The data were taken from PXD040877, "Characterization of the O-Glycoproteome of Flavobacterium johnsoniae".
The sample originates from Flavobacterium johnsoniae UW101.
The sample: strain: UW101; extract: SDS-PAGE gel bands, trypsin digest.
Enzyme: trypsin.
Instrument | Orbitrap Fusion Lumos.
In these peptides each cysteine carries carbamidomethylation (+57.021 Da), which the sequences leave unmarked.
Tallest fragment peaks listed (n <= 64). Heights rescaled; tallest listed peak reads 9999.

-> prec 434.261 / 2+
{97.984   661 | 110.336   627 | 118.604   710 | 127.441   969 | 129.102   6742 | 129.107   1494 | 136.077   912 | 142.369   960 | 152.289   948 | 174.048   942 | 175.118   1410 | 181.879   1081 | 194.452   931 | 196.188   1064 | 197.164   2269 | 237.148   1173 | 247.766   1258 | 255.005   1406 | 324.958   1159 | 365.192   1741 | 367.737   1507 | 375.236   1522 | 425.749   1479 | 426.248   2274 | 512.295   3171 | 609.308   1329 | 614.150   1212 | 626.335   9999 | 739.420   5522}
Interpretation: KINHLSR
Match probability: 0.99
Mods: none
Calculated monoisotopic mass: 866.5086 Da
Backbone bonds with an ion: 5 of 6
Taxon: Flavobacterium johnsoniae
Annotated peaks: 175.118 = y1 | 375.236 = y3 | 512.295 = y4 | 626.335 = y5 | 739.420 = y6 | 609.308 = y5-NH3 | 425.749 = parent-NH3^2 | 365.192 = int INH